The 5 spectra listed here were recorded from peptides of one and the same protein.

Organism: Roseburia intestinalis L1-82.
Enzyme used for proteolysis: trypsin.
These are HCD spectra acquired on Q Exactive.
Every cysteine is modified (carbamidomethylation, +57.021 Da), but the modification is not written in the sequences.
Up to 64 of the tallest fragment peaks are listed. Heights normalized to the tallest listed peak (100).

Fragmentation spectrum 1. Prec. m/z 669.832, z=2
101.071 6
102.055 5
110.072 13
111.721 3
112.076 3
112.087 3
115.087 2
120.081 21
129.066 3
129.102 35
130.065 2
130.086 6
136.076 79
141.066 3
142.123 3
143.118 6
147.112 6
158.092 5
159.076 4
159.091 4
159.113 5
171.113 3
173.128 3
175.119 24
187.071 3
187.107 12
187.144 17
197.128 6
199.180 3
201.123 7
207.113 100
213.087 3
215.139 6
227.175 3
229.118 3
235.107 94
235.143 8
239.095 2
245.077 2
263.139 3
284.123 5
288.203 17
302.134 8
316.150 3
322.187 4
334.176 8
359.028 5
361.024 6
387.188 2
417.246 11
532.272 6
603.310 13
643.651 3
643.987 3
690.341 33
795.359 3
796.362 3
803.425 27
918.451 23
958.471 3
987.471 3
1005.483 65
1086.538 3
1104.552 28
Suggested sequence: AYVSDLSADEIR, 0.99
Labelled peaks: 102.055 -> imm E, 112.087 -> imm R-NH3, 136.076 -> imm Y, 141.066 -> int. SA-H2O, 158.092 -> y1-NH3, 159.076 -> int. SA, 159.113 -> int. VS-CO, 173.128 -> int. LS-CO, 175.119 -> y1, 187.071 -> int. AD, 187.107 -> int. VS, 201.123 -> int. LS, 207.113 -> a2, 229.118 -> int. DL, 235.107 -> b2, 235.143 -> int. YV-CO, 245.077 -> int. DE, 263.139 -> int. YV, 284.123 -> int. VSD-H2O, 288.203 -> y2, 302.134 -> int. VSD, 316.150 -> int. SDL, 334.176 -> b3, 387.188 -> int. DLSA, 417.246 -> y3, 532.272 -> y4, 603.310 -> y5, 690.341 -> y6, 803.425 -> y7, 918.451 -> y8, 987.471 -> y9-H2O, 1005.483 -> y9, 1086.538 -> y10-H2O, 1104.552 -> y10

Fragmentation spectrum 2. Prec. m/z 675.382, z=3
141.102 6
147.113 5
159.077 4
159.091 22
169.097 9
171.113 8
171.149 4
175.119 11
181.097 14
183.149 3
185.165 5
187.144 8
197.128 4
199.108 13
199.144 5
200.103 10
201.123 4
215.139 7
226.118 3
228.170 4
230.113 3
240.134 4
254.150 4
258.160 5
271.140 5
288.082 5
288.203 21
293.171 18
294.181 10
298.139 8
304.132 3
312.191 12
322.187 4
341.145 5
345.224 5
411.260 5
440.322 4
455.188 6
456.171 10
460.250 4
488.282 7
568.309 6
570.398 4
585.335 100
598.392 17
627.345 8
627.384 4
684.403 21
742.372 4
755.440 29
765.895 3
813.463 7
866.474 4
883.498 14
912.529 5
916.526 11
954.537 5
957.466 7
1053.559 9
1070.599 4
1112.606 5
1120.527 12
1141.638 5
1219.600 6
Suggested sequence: VKGTIQWVSAAQAVPAEIR, 0.99
Labelled peaks: 141.102 -> int. PA-CO, 159.077 -> int. GT, 159.091 -> imm W, 169.097 -> int. PA, 171.113 -> int. AV, 175.119 -> y1, 187.144 -> int. TI-CO, 197.128 -> int. VP, 200.103 -> int. AQ, 215.139 -> int. TI, 228.170 -> b2, 230.113 -> int. SAA, 271.140 -> int. AAQ, 288.203 -> y2, 293.171 -> y5++, 298.139 -> int. PAE, 488.282 -> y4, 568.309 -> y5-NH3, 585.335 -> y5, 627.384 -> b6, 684.403 -> y6, 755.440 -> y7, 813.463 -> b7, 866.474 -> y8-NH3, 883.498 -> y8, 912.529 -> b8, 954.537 -> y9, 1070.599 -> b10, 1112.606 -> y11, 1141.638 -> b11

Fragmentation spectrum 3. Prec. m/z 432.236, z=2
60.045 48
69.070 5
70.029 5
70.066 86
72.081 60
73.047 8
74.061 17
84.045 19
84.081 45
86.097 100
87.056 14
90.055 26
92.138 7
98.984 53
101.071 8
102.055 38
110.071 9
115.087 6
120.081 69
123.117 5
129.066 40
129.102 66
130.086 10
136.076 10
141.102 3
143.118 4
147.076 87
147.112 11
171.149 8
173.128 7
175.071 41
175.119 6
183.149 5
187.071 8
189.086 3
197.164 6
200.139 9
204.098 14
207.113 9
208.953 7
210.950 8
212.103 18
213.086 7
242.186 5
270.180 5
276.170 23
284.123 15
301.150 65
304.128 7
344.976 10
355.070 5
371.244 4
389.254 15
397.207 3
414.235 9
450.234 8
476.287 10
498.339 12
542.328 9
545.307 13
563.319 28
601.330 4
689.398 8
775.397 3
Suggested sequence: SSFKLPNA, 0.99
Labelled peaks: 60.045 -> a1, 70.066 -> imm P, 84.081 -> imm K-NH3, 86.097 -> imm L/I, 87.056 -> imm N, 90.055 -> y1, 120.081 -> imm F, 147.076 -> a2, 175.071 -> b2, 187.071 -> y2-NH3, 204.098 -> y2, 212.103 -> int. PN, 242.186 -> int. KL, 276.170 -> int. FK, 284.123 -> y3-NH3, 301.150 -> y3, 304.128 -> b3-H2O, 389.254 -> int. FKL, 397.207 -> y4-NH3, 414.235 -> y4, 450.234 -> b4, 476.287 -> int. SFKL, 542.328 -> y5, 545.307 -> b5-H2O, 563.319 -> b5, 689.398 -> y6

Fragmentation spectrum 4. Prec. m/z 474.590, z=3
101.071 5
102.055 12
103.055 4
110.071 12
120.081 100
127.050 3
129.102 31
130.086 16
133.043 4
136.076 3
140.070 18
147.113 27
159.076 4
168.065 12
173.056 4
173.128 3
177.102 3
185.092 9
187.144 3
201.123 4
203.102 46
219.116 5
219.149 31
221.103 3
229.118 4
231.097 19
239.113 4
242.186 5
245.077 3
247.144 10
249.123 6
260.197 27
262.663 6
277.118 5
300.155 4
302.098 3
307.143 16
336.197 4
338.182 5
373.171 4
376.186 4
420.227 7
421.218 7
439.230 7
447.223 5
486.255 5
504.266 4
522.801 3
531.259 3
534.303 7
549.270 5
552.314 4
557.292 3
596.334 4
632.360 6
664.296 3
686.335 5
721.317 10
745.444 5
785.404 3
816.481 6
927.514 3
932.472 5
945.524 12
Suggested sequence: TEFVEAIKEDIK, 0.99
Labelled peaks: 102.055 -> imm E, 120.081 -> imm F, 129.102 -> y1-H2O, 130.086 -> y1-NH3, 147.113 -> y1, 201.123 -> int. VE-CO, 203.102 -> a2, 219.149 -> int. FV-CO, 229.118 -> int. VE, 231.097 -> b2, 242.186 -> y2-H2O, 245.077 -> int. ED, 247.144 -> int. FV, 249.123 -> int. EF-CO, 260.197 -> y2, 277.118 -> int. EF, 300.155 -> int. VEA, 373.171 -> int. KED, 376.186 -> int. EFV, 447.223 -> int. FVEA, 486.255 -> y4-H2O, 504.266 -> y4, 522.801 -> y9++, 596.334 -> y10++, 632.360 -> y5, 745.444 -> y6, 816.481 -> y7, 927.514 -> y8-H2O, 945.524 -> y8

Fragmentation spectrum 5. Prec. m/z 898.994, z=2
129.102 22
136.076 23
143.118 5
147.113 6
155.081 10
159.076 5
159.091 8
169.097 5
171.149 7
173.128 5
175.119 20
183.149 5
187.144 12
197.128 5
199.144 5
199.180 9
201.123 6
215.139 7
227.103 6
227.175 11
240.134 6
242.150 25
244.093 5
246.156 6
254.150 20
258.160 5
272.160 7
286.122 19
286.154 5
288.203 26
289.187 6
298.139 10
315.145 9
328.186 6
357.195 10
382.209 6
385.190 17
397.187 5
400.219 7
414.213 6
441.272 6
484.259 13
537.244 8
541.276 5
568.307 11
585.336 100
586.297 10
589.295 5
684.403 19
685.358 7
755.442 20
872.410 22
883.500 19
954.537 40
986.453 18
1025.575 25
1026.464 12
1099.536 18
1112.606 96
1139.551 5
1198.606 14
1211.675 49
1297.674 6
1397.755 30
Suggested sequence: GTIQWVSAAQAVPAEIR, 0.99
Labelled peaks: 159.076 -> b2, 159.091 -> imm W, 169.097 -> int. PA, 175.119 -> y1, 197.128 -> int. VP, 242.150 -> int. IQ, 254.150 -> b3-H2O, 258.160 -> int. WV-CO, 272.160 -> b3, 286.154 -> int. WV, 288.203 -> y2, 298.139 -> int. PAE, 315.145 -> int. QW, 382.209 -> b4-H2O, 400.219 -> b4, 414.213 -> int. QWV, 568.307 -> y5-NH3, 585.336 -> y5, 586.297 -> b5, 684.403 -> y6, 755.442 -> y7, 883.500 -> y8, 954.537 -> y9, 1025.575 -> y10, 1112.606 -> y11, 1211.675 -> y12, 1397.755 -> y13
Probable co-eluting peptide: TIPGMVVINPADDVEAR (2+), giving 215.139 -> b2, 246.156 -> y2, 589.295 -> y5, 872.410 -> y8, 986.453 -> y9, 1099.536 -> y10, 1198.606 -> y11, 1297.674 -> y12

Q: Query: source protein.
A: Glutamine--tRNA ligase (glnS, C7GGI6).

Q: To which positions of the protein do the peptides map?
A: TEFVEAIKEDIK (75-86), AYVSDLSADEIR (119-130), VKGTIQWVSAAQAVPAEIR (460-478), GTIQWVSAAQAVPAEIR (462-478), SSFKLPNA (555-562).

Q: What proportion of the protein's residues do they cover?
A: covered=51; length=562 residues; coverage=9%